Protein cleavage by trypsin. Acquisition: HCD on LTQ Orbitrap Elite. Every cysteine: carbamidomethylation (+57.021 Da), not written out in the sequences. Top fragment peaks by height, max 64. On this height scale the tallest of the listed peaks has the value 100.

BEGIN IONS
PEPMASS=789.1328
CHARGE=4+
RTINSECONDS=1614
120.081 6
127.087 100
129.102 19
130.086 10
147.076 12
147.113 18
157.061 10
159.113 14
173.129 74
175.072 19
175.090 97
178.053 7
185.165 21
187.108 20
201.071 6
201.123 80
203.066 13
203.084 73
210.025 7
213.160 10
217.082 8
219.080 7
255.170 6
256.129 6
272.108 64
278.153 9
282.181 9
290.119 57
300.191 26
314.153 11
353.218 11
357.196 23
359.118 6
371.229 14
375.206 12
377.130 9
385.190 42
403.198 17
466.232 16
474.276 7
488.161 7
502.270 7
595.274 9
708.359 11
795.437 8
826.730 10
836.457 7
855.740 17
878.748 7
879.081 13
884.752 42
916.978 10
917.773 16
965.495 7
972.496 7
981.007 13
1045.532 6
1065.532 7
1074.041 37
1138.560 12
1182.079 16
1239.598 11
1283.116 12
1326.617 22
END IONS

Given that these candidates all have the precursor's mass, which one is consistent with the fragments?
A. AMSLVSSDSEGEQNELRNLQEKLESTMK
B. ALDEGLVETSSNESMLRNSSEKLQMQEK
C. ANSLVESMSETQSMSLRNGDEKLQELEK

A, i.e. AMSLVSSDSEGEQNELRNLQEKLESTMK.

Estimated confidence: 99%
Annotation:
y1-H2O: 129.102
y1-NH3: 130.086
internal SS-CO: 147.076
y1: 147.113
internal SS-H2O: 157.061
internal VS-CO: 159.113
internal SL-CO: 173.129
internal SS: 175.072
a2: 175.090
internal LV-CO: 185.165
internal VS: 187.108
internal MS-H2O: 201.071
internal SL: 201.123
internal SD: 203.066
b2: 203.084
internal LV: 213.160
internal SE: 217.082
internal MS: 219.080
b3-H2O: 272.108
y2: 278.153
internal SLV-H2O: 282.181
b3: 290.119
internal SLV: 300.191
internal EKL-H2O: 353.218
internal EKL: 371.229
a4: 375.206
internal SSDS: 377.130
b4-H2O: 385.190
b4: 403.198
y4: 466.232
a5: 474.276
b5: 502.270
y5: 595.274
y6: 708.359
y13++: 795.437
y21+++: 826.730
y7: 836.457
y22+++: 855.740
y23+++: 884.752
y15++: 916.978
y24+++: 917.773
y8: 965.495
y16-NH3++: 972.496
y16++: 981.007
y17++: 1045.532
y18-NH3++: 1065.532
y18++: 1074.041
y19++: 1138.560
y20++: 1182.079
y21++: 1239.598
y22++: 1283.116
y23++: 1326.617